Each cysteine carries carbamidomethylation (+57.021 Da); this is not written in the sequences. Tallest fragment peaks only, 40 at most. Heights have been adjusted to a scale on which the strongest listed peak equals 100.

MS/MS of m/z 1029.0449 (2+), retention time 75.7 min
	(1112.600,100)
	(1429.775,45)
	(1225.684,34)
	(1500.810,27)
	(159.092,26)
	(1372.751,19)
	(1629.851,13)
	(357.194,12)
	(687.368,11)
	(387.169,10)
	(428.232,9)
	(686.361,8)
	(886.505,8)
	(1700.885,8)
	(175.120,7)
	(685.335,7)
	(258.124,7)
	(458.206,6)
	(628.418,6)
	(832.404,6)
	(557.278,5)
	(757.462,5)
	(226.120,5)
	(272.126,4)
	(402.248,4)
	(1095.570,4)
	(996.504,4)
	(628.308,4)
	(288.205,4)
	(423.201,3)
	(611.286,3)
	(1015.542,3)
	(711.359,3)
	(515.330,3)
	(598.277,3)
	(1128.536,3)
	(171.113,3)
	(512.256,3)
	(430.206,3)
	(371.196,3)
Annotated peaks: y9 at 1112.600; y12 at 1429.775; y10 at 1225.684; y13 at 1500.810; imm(W) at 159.092; y11 at 1372.751; y14 at 1629.851; b3 at 357.194; int(WAE) at 387.169; b4 at 428.232; y7 at 886.505; y15 at 1700.885; y1 at 175.120; b7 at 685.335; int(WA) at 258.124; int(WAEA) at 458.206; y5 at 628.418; b8 at 832.404; b5 at 557.278; y6 at 757.462; int(AEA) at 272.126; y3 at 402.248; y9-NH3 at 1095.570; b6 at 628.308; y2 at 288.205; y8 at 1015.542; int(PEEELL) at 711.359; y4 at 515.330; int(PEEEL) at 598.277; b2 at 171.113
Peptide call: AVWAEAGFLPEEELLNLR (confident, 99%)
Mods: none
Elemental formula: C95H145N23O28
Calculated mass: 2056.0629 Da
Matched intensity: 90%
Backbone bonds with an ion: 16 of 17
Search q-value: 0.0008
Protein: Transketolase (TKT, A0A6J2C4K6)
Observed mass: 2056.075 Da
Cleavage: one end was not made by the enzyme

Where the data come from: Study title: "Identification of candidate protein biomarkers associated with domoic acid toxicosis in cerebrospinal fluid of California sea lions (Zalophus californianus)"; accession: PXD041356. Sample: Zalophus californianus. Experimental condition: material: cerebrospinal fluid; setting: stranded animals in rehabilitation, collected post-mortem. Proteolytic enzyme: trypsin. Which instrument? Orbitrap Fusion Lumos.